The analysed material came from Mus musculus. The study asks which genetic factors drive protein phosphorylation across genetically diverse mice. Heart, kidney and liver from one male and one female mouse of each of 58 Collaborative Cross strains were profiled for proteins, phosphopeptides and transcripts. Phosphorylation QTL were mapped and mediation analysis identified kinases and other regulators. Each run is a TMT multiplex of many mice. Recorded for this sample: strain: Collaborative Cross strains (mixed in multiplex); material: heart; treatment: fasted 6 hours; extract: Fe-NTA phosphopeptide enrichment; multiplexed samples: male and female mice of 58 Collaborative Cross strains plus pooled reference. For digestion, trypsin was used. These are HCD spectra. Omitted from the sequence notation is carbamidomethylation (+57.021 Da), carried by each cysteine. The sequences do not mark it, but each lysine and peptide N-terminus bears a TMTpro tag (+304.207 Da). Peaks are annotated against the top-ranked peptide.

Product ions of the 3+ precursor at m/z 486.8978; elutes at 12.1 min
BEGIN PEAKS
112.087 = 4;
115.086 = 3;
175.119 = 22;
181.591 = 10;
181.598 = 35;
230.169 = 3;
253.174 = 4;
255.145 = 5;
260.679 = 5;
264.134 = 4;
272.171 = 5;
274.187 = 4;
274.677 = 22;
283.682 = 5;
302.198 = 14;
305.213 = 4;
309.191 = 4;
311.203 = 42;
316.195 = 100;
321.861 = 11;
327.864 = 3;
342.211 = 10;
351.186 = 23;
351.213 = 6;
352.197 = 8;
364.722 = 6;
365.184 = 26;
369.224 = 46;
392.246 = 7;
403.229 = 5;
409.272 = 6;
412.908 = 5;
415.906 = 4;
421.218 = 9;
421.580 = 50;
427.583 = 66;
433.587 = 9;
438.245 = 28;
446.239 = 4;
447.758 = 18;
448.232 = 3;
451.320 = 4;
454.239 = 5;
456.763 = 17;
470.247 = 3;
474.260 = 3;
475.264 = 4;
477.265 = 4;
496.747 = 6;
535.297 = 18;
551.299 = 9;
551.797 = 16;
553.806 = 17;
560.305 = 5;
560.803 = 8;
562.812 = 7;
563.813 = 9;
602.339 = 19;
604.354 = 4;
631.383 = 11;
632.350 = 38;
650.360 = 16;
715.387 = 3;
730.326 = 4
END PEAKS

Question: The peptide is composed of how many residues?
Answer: The peptide has 9 residues.

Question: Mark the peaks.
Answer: {"y1 +R": 175.119, "y2 +P": 272.171, "y3 +P": 369.224, "y6 +PPS[Phospho]": 730.326, "b1 +S": 392.246, "b2 2+ +R": 274.677, "b3 2+ +T[Phospho]": 365.184, "y2-NH3": 255.145, "y3-H2O": 351.213, "y3-NH3": 352.197, "y4-H3PO4": 438.245, "y5-H3PO4": 535.297, "y6-H3PO4": 632.350, "b3-H3PO4": 631.383, "b3-H3PO4 2+": 316.195, "b4-H3PO4 2+": 364.722, "b6-H3PO4 2+": 496.747, "parent-H3PO4 3+": 454.239, "R-NH3 immonium": 112.087, "tag ion": 305.213}

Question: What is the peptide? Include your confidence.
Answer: SRT[Phospho]PPS[Phospho]PPR
Estimated confidence: 98%

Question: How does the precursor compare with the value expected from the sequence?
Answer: That is an error of -2.6 ppm, since the calculated m/z is 486.8991.

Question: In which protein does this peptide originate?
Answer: Xin actin-binding repeat-containing protein 2 (Xirp2, Q4U4S6), residues 2908 to 2916.